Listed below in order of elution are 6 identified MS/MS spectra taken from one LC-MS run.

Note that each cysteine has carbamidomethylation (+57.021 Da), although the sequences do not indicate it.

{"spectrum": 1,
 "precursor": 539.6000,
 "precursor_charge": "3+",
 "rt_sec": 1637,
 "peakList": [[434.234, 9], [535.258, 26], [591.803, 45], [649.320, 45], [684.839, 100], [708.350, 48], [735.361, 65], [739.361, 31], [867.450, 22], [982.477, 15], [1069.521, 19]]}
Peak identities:
  739.361 y5
  867.450 y6
  434.234 y6++
  982.477 y7
  1069.521 y8
  535.258 y8++
  591.803 y9++
  649.320 y10++
  684.839 y11++
  735.361 y12++
Potential peptides:
1. FTADLSDKFCKER 99%
Theoretical neutral mass: 1615.7664 Da
Precursor mass error: +7.2 ppm
Stretches of unproven order: F9-R13

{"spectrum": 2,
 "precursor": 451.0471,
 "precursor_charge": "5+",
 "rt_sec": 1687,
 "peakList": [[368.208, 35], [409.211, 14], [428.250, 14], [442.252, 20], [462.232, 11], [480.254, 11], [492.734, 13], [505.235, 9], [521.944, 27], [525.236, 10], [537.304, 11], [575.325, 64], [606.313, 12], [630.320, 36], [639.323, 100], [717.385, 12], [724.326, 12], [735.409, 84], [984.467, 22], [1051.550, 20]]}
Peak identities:
  409.211 y3
  537.304 y4
  735.409 y6
  368.208 y6++
  1051.550 y10
  639.323 y12++
  521.944 y15+++
  575.325 b5
  630.320 y12-H2O++
  428.250 int(KALD)
Potential peptides:
1. FKALDLASKPEGTGTPTKDFK 90%
Theoretical neutral mass: 2250.1896 Da
Precursor mass error: +4.2 ppm
Stretches of unproven order: F1-D5, A7-K9, P10-E11, G12-T15, P16-T17, D19-K21

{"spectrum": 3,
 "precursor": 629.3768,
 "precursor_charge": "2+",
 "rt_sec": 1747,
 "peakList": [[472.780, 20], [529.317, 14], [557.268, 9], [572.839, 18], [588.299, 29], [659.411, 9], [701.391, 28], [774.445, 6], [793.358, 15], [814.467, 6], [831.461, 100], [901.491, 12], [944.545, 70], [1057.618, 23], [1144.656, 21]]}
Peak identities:
  659.411 y6
  774.445 y7
  831.461 y8
  944.545 y9
  472.780 y9++
  1057.618 y10
  529.317 y10++
  1144.656 y11
  572.839 y11++
  901.491 b9
Potential peptides:
1. ISIIGDSSKLPK 99%
Theoretical neutral mass: 1256.7340 Da
Precursor mass error: +4.0 ppm
Stretches of unproven order: S7-K9, L10-K12

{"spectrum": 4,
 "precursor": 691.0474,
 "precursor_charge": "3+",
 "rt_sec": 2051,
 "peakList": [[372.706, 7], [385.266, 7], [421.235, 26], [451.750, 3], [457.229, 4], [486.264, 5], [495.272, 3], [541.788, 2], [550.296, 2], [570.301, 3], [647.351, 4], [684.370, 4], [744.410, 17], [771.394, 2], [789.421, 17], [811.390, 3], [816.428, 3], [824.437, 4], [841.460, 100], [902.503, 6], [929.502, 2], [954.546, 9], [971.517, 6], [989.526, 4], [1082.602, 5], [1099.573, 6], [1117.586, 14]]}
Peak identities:
  647.351 y5
  744.410 y6
  372.706 y6++
  841.460 y7
  421.235 y7++
  954.546 y8
  1082.602 y9
  789.421 b8
  902.503 b9
  451.750 b9++
  989.526 b10
  495.272 b10++
  1117.586 b11
  824.437 y7-NH3
  771.394 b8-H2O
  971.517 b10-H2O
  486.264 b10-H2O++
  1099.573 b11-H2O
  550.296 b11-H2O++
Potential peptides:
1. TTVKTSGNLSQIPPFDIPR 90%
Theoretical neutral mass: 2070.1110 Da
Precursor mass error: +4.5 ppm
Stretches of unproven order: T1-N8, F15-R19

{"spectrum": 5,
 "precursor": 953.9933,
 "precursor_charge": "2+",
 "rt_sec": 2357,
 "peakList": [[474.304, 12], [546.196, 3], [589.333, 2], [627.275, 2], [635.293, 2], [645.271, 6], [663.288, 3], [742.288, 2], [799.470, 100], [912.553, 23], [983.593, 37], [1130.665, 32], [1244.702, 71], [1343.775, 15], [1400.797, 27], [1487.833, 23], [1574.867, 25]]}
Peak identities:
  474.304 y4
  589.333 y5
  799.470 y7
  912.553 y8
  983.593 y9
  1130.665 y10
  1244.702 y11
  1343.775 y12
  1400.797 y13
  1487.833 y14
  1574.867 y15
  663.288 b8
  546.196 b7-H2O
  645.271 b8-H2O
Potential peptides:
1. GSGMSSGVNFAIPIDTVVR 99%
Theoretical neutral mass: 1905.9618 Da
Precursor mass error: +5.3 ppm
Stretches of unproven order: G1-M4, P13-I14, T16-R19

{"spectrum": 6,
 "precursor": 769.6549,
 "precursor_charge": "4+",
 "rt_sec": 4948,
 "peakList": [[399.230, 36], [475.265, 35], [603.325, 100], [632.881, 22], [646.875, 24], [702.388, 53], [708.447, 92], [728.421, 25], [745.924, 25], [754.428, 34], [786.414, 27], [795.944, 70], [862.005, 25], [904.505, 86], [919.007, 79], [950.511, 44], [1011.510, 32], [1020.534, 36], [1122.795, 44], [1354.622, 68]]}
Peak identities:
  475.265 y4
  603.325 y5
  702.388 y6
  950.511 y8
  1354.622 y12
  399.230 b3
  708.447 b6
  646.875 b11++
  754.428 b13++
  919.007 b16++
  786.414 y7-NH3
  745.924 b13-NH3++
  795.944 b14-H2O++
  1011.510 b18-NH3++
Potential peptides:
1. RIEPLVKVDEISQTIDSDSFTVQNSVR 90%
Theoretical neutral mass: 3074.5884 Da
Precursor mass error: +0.7 ppm
Stretches of unproven order: R1-E3, P4-V6, K7-I11, S12-Q13, T14-I15, S17-S19, F20-T21, N24-R27

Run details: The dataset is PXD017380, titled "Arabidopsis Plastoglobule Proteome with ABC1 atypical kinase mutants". Sample from Arabidopsis thaliana. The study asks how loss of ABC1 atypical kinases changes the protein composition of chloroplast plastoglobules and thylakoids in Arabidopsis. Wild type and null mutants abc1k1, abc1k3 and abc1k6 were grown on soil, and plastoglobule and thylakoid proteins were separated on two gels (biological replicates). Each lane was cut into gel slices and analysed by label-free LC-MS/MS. Conditions of this sample: strain: Col-0; time: 2.5 weeks growth; medium: soil, 16 hour photoperiod. Enzyme: trypsin. Tandem mass spectra were obtained on Q Exactive.